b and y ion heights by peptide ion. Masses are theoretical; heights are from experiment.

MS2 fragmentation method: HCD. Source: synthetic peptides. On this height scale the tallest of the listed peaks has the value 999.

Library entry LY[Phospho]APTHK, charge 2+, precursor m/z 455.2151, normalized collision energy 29
- mz 147.11 ab 350 annotation y1
- mz 284.17 ab 310 annotation y2
- mz 357.12 ab 969 annotation b2
- mz 382.16 ab 50 annotation b6++
- mz 385.22 ab 100 annotation y3
- mz 398.67 ab 150 annotation y6++
- mz 428.16 ab 410 annotation b3
- mz 482.27 ab 519 annotation y4
- mz 553.31 ab 999 annotation y5
- mz 626.26 ab 80 annotation b5
- mz 763.32 ab 60 annotation b6
- mz 796.34 ab 969 annotation y6

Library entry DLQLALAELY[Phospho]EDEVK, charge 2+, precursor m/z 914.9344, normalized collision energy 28
- mz 147.11 ab 70 annotation y1
- mz 229.12 ab 120 annotation b2
- mz 357.18 ab 569 annotation b3
- mz 470.26 ab 330 annotation b4
- mz 541.30 ab 380 annotation b5
- mz 654.38 ab 220 annotation b6
- mz 725.42 ab 80 annotation b7
- mz 862.32 ab 260 annotation y6
- mz 975.41 ab 260 annotation y7
- mz 1104.45 ab 260 annotation y8
- mz 1175.49 ab 999 annotation y9
- mz 1288.57 ab 859 annotation y10
- mz 1359.61 ab 629 annotation y11
- mz 1472.69 ab 280 annotation y12

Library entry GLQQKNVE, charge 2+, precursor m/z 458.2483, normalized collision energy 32
- mz 148.06 ab 999 annotation y1
- mz 171.11 ab 470 annotation b2
- mz 247.13 ab 170 annotation y2
- mz 299.17 ab 120 annotation b3
- mz 335.19 ab 40 annotation b6++
- mz 361.17 ab 40 annotation y3
- mz 373.20 ab 40 annotation y6++
- mz 427.23 ab 80 annotation b4
- mz 489.27 ab 420 annotation y4
- mz 555.32 ab 110 annotation b5
- mz 617.33 ab 250 annotation y5
- mz 669.37 ab 549 annotation b6
- mz 745.38 ab 150 annotation y6
- mz 768.44 ab 170 annotation b7

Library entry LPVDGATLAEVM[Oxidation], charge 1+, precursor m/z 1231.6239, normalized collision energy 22
- mz 265.12 ab 10 annotation y2
- mz 394.16 ab 10 annotation y3
- mz 425.24 ab 10 annotation b4
- mz 465.20 ab 30 annotation y4
- mz 553.30 ab 70 annotation b6
- mz 578.29 ab 50 annotation y5
- mz 654.35 ab 200 annotation b7
- mz 679.33 ab 120 annotation y6
- mz 750.37 ab 20 annotation y7
- mz 767.43 ab 400 annotation b8
- mz 807.39 ab 120 annotation y8
- mz 838.47 ab 420 annotation b9
- mz 922.42 ab 70 annotation y9
- mz 967.51 ab 739 annotation b10
- mz 1021.49 ab 20 annotation y10
- mz 1066.58 ab 999 annotation b11
- mz 1118.54 ab 40 annotation y11

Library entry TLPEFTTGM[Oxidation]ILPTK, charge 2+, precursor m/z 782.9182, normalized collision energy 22
- mz 215.14 ab 30 annotation b2
- mz 345.21 ab 90 annotation y3
- mz 458.30 ab 20 annotation y4
- mz 675.85 ab 999 annotation y12++
- mz 775.44 ab 20 annotation y7
- mz 876.49 ab 20 annotation y8
- mz 977.53 ab 30 annotation y9
- mz 1124.60 ab 30 annotation y10
- mz 1220.62 ab 30 annotation b11
- mz 1350.70 ab 60 annotation y12

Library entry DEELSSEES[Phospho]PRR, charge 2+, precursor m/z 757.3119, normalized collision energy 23
- mz 175.12 ab 80 annotation y1
- mz 245.08 ab 160 annotation b2
- mz 374.12 ab 410 annotation b3
- mz 428.27 ab 500 annotation y3
- mz 470.70 ab 90 annotation y7++
- mz 487.20 ab 230 annotation b4
- mz 514.21 ab 110 annotation y8++
- mz 570.76 ab 180 annotation y9++
- mz 574.24 ab 200 annotation b5
- mz 595.27 ab 250 annotation y4
- mz 635.28 ab 250 annotation y10++
- mz 699.80 ab 999 annotation y11++
- mz 724.31 ab 130 annotation y5
- mz 853.36 ab 110 annotation y6
- mz 919.35 ab 100 annotation b8
- mz 940.39 ab 330 annotation y7
- mz 1027.42 ab 420 annotation y8
- mz 1140.50 ab 140 annotation y9

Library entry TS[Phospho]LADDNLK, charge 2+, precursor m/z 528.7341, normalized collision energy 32
- mz 147.11 ab 120 annotation y1
- mz 260.20 ab 50 annotation y2
- mz 269.05 ab 50 annotation b2
- mz 374.24 ab 80 annotation y3
- mz 489.27 ab 130 annotation y4
- mz 604.29 ab 350 annotation y5
- mz 675.33 ab 999 annotation y6
- mz 788.41 ab 100 annotation y7

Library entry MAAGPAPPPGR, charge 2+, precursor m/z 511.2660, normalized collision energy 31
- mz 175.12 ab 60 annotation y1
- mz 203.08 ab 200 annotation b2
- mz 262.15 ab 480 annotation y5++
- mz 274.12 ab 130 annotation b3
- mz 331.14 ab 80 annotation b4
- mz 346.20 ab 290 annotation y7++
- mz 374.71 ab 80 annotation y8++
- mz 426.25 ab 100 annotation y4
- mz 428.20 ab 20 annotation b5
- mz 499.23 ab 60 annotation b6
- mz 523.30 ab 999 annotation y5
- mz 594.34 ab 100 annotation y6
- mz 691.39 ab 470 annotation y7
- mz 748.41 ab 330 annotation y8
- mz 819.45 ab 210 annotation y9
- mz 890.48 ab 30 annotation y10